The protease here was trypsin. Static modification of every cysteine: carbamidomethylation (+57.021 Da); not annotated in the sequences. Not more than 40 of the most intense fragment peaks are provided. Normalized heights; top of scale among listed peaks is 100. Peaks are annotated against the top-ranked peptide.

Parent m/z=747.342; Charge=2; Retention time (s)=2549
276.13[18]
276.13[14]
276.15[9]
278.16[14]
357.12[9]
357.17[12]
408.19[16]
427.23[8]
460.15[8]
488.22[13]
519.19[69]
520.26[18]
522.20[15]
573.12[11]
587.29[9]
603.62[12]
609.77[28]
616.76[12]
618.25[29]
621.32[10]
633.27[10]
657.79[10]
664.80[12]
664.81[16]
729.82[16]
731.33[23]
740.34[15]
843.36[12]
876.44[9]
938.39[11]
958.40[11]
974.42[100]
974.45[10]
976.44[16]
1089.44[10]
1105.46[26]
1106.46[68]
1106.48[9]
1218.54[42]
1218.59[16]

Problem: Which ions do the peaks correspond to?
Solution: y2 276.15 | y3 519.19 | y4 618.25 | y5 731.33 | y7 974.42 | y8 1105.46 | y9++ 609.77 | b2 276.13 | b4 520.26 | b7 876.44 | b9 1218.54 | y5-H2O++ 357.17 | y6-NH3 843.36 | y10-H2O++ 664.80 | int(IMNE) 488.22

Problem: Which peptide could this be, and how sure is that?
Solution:
#1 FQIMNEIVY(+79.97)EK [high]

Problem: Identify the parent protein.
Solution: U5 small nuclear ribonucleoprotein 200 kDa helicase (SNRNP200, O75643), residues 701 to 711.

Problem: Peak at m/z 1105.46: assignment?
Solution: Assignment for m/z 1105.46: y8, i.e. the last 8 residues (MNEIVYEK), charge 1+.

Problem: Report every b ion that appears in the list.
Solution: b2, b4, b7 and b9.

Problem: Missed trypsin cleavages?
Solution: Zero missed sites.